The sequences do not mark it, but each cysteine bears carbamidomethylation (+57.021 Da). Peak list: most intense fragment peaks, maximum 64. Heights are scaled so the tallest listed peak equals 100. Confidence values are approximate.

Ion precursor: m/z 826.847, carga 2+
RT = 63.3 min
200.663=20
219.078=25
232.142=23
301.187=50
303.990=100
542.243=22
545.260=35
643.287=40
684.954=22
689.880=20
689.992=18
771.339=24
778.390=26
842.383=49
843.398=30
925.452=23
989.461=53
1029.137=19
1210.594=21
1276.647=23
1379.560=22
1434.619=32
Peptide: AM[Oxidation]GSDWFAQTYM[Oxidation]GR
Assignment confidence: almost certain
Close rivals: -
Modifications: oxidation on M2 and oxidation on M12; Chemical formula: C71H101N19O23S2; Theoretical neutral mass: 1651.6759 Da; Intensity explained: 45%; Bond coverage: 7 of 13; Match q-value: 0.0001; Protein match: Trifunctional enzyme subunit beta, mitochondrial (hadhb, Q7ZTH6); Location: 389-402; Species: Danio rerio; Order taken from the database: A1-M2, G3-W6, Y11-M12, G13-R14
Ions assigned: 219.08 [b2+], 232.14 [y2+], 542.24 [y4+], 643.29 [y5+], 771.34 [y6+], 778.39 [y7-CH4SO+], 842.38 [y7+], 925.45 [y8-CH4SO+], 989.46 [y8+], 1434.62 [y12+]

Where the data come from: Source species: Danio rerio. Experimental condition: material: photoreceptor outer segments (retina); genotype: bbs1 knockout; time: adult, 5 months; extract: sucrose gradient enriched outer segments. For digestion, trypsin was used. The mass spectrometer used was Q Exactive HF, with HCD as the fragmentation method.